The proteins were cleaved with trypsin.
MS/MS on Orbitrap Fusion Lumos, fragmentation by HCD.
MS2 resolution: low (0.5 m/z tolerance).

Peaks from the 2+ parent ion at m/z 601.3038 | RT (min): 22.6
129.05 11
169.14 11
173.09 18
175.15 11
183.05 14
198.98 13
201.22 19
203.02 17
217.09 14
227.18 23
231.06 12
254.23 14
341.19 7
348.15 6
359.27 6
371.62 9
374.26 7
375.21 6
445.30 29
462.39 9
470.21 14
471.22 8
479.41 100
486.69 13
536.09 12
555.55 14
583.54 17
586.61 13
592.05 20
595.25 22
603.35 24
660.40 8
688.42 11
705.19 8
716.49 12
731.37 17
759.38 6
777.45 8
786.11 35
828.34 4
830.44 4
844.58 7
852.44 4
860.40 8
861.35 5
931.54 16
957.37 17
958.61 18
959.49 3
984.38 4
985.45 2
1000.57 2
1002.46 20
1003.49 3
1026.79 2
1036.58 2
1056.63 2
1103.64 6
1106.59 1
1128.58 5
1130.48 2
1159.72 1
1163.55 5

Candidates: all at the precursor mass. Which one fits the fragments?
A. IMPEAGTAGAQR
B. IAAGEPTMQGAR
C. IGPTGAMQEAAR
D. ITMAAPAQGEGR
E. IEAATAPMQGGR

A, IMPEAGTAGAQR. Ion types: b and y; matched: 10 for A, 2 for B, 2 for C, 1 for D and 4 for E.

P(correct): 99%
Annotated peaks:
175.15 → y1 +R
374.26 → y3 +AQ
603.35 → y6 +TAG
660.40 → y7 +G
731.37 → y8 +A
860.40 → y9 +E
957.37 → y10 +P
479.41 → y10²⁺
828.34 → b9
227.18 → b2-H2O
217.09 → a2
861.35 → y9 isotope